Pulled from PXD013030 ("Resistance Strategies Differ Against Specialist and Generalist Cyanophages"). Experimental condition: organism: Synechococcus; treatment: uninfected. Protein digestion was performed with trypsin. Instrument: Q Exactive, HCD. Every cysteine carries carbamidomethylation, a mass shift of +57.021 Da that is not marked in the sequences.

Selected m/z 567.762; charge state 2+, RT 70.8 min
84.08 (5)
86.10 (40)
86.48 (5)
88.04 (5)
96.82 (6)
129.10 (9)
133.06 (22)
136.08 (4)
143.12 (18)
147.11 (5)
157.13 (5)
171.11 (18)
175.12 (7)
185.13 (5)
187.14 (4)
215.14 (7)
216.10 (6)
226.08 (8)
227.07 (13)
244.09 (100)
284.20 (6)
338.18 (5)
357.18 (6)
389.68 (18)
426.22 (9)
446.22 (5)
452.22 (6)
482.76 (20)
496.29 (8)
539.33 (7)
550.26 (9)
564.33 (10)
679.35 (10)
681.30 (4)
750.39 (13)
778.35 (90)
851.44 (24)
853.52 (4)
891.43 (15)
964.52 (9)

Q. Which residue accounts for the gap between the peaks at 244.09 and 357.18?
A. It works out to 113.09, which fits leucine or isoleucine (L/I) (residue mass 113.08).

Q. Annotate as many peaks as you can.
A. 175.12 [y1] | 338.18 [y2] | 452.22 [y3] | 681.30 [y5] | 778.35 [y6] | 389.68 [y6++] | 891.43 [y7] | 446.22 [y7++] | 244.09 [b2] | 357.18 [b3] | 226.08 [b2-H2O] | 227.07 [b2-NH3] | 550.26 [b5-H2O] | 88.04 [a1] | 216.10 [a2] | 86.10 [immonium L/I] | 136.08 [immonium Y]

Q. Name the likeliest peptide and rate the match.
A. DQLPNDNYR
Probability: 0.99
Probable co-eluting peptide: AVITADGGFRK/2 at m/z 567.82, with 147.11 [y1] | 171.11 [b2] | 284.20 [b3] | 564.33 [y5] | 679.35 [y6] | 750.39 [y7] | 851.44 [y8] | 964.52 [y9]